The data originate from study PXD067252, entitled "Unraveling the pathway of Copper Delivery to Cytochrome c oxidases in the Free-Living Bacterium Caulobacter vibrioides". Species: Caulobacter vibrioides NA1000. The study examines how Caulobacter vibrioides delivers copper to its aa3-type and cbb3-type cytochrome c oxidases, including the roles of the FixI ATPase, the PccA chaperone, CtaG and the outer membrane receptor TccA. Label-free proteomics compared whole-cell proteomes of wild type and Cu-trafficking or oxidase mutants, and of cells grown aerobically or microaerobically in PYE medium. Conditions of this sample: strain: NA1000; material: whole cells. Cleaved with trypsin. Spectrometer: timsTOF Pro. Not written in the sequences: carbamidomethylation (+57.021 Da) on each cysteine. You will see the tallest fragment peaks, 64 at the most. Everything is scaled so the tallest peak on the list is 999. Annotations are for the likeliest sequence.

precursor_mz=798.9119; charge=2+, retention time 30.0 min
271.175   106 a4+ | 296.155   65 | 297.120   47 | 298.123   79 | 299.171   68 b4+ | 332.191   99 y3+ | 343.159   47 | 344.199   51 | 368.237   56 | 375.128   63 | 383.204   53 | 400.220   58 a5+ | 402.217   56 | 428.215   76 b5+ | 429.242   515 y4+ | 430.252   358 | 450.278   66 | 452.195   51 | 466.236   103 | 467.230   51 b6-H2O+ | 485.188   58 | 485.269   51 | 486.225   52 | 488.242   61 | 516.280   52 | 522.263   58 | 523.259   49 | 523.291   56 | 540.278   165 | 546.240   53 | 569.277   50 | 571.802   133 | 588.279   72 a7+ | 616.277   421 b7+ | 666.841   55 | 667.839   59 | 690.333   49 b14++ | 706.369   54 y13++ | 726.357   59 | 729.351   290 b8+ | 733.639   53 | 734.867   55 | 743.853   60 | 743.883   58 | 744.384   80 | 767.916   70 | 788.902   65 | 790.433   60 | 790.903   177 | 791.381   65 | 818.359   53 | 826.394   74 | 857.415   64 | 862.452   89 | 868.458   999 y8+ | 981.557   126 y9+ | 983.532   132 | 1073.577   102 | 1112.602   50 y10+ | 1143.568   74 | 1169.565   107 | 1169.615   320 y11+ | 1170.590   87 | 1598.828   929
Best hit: GGALEGMIPARDPNAK
Confidence: firm
Calculated mass: 1595.8090 Da; Precursor error: +0.2 ppm; Cleavages seen: 9 of 15; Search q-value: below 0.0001; Protein match: Alpha/beta hydrolase family protein (CCNA_00901, A0A0H3C6S1); Species: Caulobacter vibrioides; Neutral mass: 1595.809 Da; Residues the ladder does not order: G1-A3, P9-D12, A15-K16